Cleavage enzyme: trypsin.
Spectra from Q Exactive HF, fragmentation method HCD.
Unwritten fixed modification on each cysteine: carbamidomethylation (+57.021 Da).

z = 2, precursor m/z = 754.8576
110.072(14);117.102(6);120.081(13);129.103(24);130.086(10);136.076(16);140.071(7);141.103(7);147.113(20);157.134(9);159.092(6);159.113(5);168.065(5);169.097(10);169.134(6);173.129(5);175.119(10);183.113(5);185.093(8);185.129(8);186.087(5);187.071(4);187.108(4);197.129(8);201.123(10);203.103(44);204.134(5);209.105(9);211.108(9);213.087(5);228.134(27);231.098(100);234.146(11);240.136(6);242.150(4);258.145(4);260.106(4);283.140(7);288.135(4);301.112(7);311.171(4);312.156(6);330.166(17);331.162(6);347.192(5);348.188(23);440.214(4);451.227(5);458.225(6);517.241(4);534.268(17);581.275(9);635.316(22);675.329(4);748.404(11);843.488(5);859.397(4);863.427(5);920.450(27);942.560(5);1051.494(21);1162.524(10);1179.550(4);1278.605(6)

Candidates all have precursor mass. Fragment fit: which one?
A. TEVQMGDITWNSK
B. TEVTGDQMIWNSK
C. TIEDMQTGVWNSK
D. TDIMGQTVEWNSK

Best fit: A
Matching the b and y ions to the spectrum gives 13 for A, 8 for B, 4 for C and 7 for D.

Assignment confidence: secure, 99%
Assignments:
147.113 y1
234.146 y2
348.188 y3
534.268 y4
635.316 y5
748.404 y6
863.427 y7
920.450 y8
1051.494 y9
1179.550 y10
231.098 b2
330.166 b3
458.225 b4
129.103 y1-H2O
130.086 y1-NH3
331.162 y3-NH3
517.241 y4-NH3
1162.524 y10-NH3
581.275 y10-H2O++
213.087 b2-H2O
312.156 b3-H2O
440.214 b4-H2O
203.103 a2
228.134 internal VQ
260.106 internal QM
288.135 internal TW
159.092 Imm-W